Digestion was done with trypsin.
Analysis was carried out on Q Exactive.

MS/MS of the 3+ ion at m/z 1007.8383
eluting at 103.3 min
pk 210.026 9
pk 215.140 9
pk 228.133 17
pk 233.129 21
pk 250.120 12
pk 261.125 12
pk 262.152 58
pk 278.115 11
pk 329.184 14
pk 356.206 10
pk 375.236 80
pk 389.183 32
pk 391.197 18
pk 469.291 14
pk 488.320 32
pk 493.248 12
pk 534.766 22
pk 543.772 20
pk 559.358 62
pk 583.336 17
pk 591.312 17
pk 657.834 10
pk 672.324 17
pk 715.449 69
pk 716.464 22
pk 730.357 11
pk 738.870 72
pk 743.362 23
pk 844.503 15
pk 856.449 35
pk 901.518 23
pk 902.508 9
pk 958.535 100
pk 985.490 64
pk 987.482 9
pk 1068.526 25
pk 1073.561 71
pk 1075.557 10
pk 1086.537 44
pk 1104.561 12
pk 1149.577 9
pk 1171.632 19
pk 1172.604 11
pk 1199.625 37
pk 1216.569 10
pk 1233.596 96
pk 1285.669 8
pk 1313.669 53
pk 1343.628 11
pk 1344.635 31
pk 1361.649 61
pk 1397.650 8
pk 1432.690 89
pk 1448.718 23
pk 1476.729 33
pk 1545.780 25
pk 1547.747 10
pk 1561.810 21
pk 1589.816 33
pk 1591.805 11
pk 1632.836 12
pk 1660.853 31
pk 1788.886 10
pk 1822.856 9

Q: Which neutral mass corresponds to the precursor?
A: It is 3020.493 Da, since (m/z − 1.00728) × 3 gives that value.

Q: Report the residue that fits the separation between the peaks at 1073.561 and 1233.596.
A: Difference 160.035, in line with cysteine (C) with carbamidomethylation (residue mass 160.031).

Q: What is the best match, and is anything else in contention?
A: RAQLNC(+57.02)LETLNYLAQC(+57.02)DGGEGVAILSR
Match confidence: very high, 99%

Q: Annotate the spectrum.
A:
mz,ion
958.54,y(10)
1233.60,y(12)
1432.69,y(14)
375.24,y(3)
738.87,b(12)(2+)
1073.56,y(11)
715.45,y(7)
985.49,b(8)
559.36,y(5)
1361.65,y(13)
262.15,y(2)
1313.67,b(11)
1086.54,b(9)
1199.63,b(10)
856.45,b(7)
1476.73,b(12)
1589.82,b(13)
488.32,y(4)
1344.64,y(13)-NH3
1660.85,b(14)
1068.53,b(9)-H2O
1545.78,y(15)
743.36,b(6)
901.52,y(9)
534.77,b(9)-H2O(2+)
543.77,b(9)(2+)
1171.63,a(10)
391.20,int LNY
591.31,b(10)-H2O(2+)
672.32,y(13)-H2O(2+)
228.13,int LN
583.34,b(5)
329.18,int TLN
469.29,b(4)
493.25,b(8)(2+)
250.12,int NY-CO
730.36,b(12)-NH3(2+)
278.12,int NY
356.21,b(3)
1216.57,y(12)-NH3
215.14,int TL
1285.67,a(11)

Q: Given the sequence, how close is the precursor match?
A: Calculated m/z 1007.8342 implies an error of +4.1 ppm.

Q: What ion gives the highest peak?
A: m/z 958.535 is labelled y(10), which refers to the last 10 residues (GGEGVAILSR), charge 1+.

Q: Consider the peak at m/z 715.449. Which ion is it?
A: The ion at m/z 715.449 is y(7), corresponding to the last 7 residues (GVAILSR), charge 1+.

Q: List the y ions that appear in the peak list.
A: y2, y3, y4, y5, y7, y9, y10, y11, y12, y13, y14 and y15.